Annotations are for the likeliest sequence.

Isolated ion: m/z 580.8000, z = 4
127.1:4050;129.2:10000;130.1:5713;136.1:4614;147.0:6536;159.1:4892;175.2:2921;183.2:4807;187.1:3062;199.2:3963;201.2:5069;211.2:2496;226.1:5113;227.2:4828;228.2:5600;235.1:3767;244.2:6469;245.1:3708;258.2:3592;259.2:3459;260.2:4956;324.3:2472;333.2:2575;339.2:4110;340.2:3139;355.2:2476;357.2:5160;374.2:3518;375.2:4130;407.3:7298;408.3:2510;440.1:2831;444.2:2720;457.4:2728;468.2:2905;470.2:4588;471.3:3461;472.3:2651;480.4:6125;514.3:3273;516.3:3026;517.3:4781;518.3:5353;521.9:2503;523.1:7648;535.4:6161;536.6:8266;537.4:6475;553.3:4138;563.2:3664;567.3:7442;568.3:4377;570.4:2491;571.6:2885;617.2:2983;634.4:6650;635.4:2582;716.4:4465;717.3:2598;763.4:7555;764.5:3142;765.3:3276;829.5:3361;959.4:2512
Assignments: y1 +K at 147.0 | y2 +L at 260.2 | y3 +F at 407.3 | y4 +Q at 535.4 | y5 +V at 634.4 | y6 +E at 763.4 | b2 +KD at 244.2 | b4 +PE at 470.2 | b5 +M[Oxidation] at 617.2 | b6 +V at 716.4 | b8 +KD at 959.4 | b8(2+) at 480.4 | y4-H2O at 517.3 | b2-H2O at 226.1 | y3 isotope at 408.3 | y5 isotope at 635.4 | b6 isotope at 717.3 | y6 isotope at 764.5
Call: KDPEM[Oxidation]VKDIINEEEVQFLK
How sure: secure
Modified residues: oxidation on M5
Mass error: +1.8 ppm
Intensity explained: 31%
Observed mass: 2319.171 Da

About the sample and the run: The sample originates from Mus musculus. Sample details: material: spinal cord lysate; extract: SDS-PAGE gel slice, in-gel trypsin digest. Instrument: Orbitrap Fusion Lumos. Fragment tolerance: 0.5 m/z.